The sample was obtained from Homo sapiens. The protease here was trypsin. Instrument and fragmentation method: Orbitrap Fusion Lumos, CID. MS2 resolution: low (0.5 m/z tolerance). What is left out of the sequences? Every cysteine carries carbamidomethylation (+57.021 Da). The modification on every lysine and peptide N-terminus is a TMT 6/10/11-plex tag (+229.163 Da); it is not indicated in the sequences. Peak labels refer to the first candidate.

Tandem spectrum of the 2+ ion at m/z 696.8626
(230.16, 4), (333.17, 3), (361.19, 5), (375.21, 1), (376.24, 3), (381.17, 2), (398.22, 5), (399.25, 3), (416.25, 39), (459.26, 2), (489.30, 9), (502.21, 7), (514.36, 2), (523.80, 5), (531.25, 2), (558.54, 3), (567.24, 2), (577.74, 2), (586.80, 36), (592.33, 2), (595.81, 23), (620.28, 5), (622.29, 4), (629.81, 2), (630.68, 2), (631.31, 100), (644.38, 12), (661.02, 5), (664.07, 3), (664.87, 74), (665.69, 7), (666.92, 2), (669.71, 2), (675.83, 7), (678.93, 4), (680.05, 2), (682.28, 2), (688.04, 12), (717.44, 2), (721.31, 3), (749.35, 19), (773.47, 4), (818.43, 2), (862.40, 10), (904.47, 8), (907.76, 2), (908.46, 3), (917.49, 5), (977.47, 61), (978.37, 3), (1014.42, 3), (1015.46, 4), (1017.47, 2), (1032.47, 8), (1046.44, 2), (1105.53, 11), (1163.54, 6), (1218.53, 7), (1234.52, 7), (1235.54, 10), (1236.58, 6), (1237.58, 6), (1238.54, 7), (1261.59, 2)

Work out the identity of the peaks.
416.25  y3 +QLR
531.25  y4 +D
644.38  y5 +I
773.47  y6 +E
904.47  y7 +M
1032.47  y8 +Q
361.19  b1 +M
489.30  b2 +Q
620.28  b3 +M
749.35  b4 +E
862.40  b5 +I
977.47  b6 +D
1105.53  b7 +Q
1218.53  b8 +L
398.22  y3-H2O
514.36  y4-NH3
1014.42  y8-H2O
1015.46  y8-NH3
333.17  a1
592.33  a3
721.31  a4
688.04  precursor-H2O++
978.37  b6 isotope

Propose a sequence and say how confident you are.
MQMEIDQLR, near certain